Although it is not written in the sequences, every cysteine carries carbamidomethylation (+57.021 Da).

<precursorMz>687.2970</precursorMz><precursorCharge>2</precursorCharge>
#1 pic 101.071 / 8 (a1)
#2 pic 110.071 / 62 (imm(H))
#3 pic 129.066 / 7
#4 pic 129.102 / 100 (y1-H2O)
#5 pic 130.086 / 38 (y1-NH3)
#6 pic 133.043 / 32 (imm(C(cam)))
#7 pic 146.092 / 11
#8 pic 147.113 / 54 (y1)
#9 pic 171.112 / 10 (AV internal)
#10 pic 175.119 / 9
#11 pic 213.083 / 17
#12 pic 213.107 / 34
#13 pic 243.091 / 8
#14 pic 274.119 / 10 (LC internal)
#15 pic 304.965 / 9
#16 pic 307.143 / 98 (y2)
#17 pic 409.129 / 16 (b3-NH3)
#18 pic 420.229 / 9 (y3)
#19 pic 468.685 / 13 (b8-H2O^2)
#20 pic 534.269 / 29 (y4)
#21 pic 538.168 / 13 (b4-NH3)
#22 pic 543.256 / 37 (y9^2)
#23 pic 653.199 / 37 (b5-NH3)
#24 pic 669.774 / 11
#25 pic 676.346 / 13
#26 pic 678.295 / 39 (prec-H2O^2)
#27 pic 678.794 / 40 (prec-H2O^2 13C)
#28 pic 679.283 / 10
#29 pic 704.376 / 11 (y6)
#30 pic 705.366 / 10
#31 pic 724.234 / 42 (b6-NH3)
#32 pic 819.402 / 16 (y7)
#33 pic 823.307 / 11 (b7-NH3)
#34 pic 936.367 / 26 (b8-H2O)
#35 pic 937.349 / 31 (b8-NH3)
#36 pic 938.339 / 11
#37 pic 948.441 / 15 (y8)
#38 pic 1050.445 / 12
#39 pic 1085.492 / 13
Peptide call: QCHEDAVNLCK
Estimated confidence: fairly high, 90%
Mods: only the fixed ones
Molecular formula: C54H88N18O20S2
Theoretical neutral mass: 1372.5864 Da
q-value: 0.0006
Observed mass: 1372.579 Da

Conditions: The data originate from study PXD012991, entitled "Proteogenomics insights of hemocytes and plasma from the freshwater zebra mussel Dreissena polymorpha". Organism(s): Dreissena polymorpha. The digesting enzyme was trypsin. Instrument: Q Exactive.